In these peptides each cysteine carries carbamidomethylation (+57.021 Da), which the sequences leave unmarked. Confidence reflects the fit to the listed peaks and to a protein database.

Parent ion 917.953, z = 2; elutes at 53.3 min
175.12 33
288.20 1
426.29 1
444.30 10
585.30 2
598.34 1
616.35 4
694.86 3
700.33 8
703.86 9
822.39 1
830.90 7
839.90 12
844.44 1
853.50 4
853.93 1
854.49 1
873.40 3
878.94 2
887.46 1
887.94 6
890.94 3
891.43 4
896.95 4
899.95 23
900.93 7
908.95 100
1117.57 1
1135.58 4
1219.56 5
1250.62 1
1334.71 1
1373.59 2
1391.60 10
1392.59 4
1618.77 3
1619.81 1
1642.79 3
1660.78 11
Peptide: EAIDRDYQVEGDLRR [90%]
Modified residues: none | Molecular formula: C76H123N25O28 | Share of listed intensity explained: 73% | Precursor neutral mass: 1833.891 Da
Assigned peaks: 175.12 = y1; 426.29 = y3-H2O; 444.30 = y3; 585.30 = b5; 598.34 = y5-H2O; 616.35 = y5; 694.86 = y11-H2O^2; 700.33 = b6; 703.86 = y11^2; 822.39 = b14-NH3^2; 830.90 = b14^2; 844.44 = y14-H2O^2; 908.95 = parent-H2O^2; 1117.57 = y9-H2O; 1135.58 = y9; 1219.56 = b10; 1250.62 = y10; 1373.59 = b12-H2O; 1391.60 = b12; 1642.79 = b14-H2O; 1660.78 = b14

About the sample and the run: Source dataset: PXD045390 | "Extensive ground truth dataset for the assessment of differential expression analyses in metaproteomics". Cleavage enzyme: trypsin. Fragmentation by HCD; spectra measured on Orbitrap Exploris 480.